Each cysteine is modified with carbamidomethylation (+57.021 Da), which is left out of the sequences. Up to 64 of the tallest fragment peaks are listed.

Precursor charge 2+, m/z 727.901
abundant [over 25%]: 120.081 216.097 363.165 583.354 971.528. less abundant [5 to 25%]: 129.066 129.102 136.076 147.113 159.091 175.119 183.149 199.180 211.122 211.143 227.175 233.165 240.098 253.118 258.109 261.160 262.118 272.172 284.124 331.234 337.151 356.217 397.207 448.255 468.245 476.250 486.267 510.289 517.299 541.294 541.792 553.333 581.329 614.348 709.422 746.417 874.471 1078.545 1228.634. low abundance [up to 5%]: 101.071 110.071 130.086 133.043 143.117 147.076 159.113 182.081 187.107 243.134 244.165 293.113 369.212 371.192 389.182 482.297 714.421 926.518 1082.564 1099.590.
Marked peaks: 971.53 -> y9, 583.35 -> y5, 199.18 -> a2, 227.18 -> b2, 874.47 -> y8, 581.33 -> b5, 468.25 -> internal-LEQP, 356.22 -> b3, 136.08 -> Y immonium, 486.27 -> y9^2+, 746.42 -> y6, 272.17 -> y2, 1228.63 -> y11, 541.79 -> y10-18^2+ 13C, 553.33 -> a5, 175.12 -> y1, 541.29 -> y10-18^2+, 1082.56 -> y10-17, 1099.59 -> y10, 371.19 -> internal-LEQ, 389.18 -> internal-PGAY, 101.07 -> Q immonium
Possible peptides:
1) LLEQPGAYPTLPR (confident, 99%)
Modified residues: none
Elemental formula: C67H107N17O19
Monoisotopic mass: 1453.7929 Da
Bond coverage: 8 of 12
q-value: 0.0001
Protein: Coiled-coil domain-containing protein CG32809-like isoform X1 (LOC116302944, A0A6P8IPC6)
Order taken from the database: G6-A7, P9-L11

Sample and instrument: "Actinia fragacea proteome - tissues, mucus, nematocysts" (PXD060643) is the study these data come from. Taxon: Actinia fragacea. Sample conditions: material: nematocysts; extract: SDT buffer protein extract, trypsin digest. The digestion used trypsin. MS instrument: Q Exactive HF.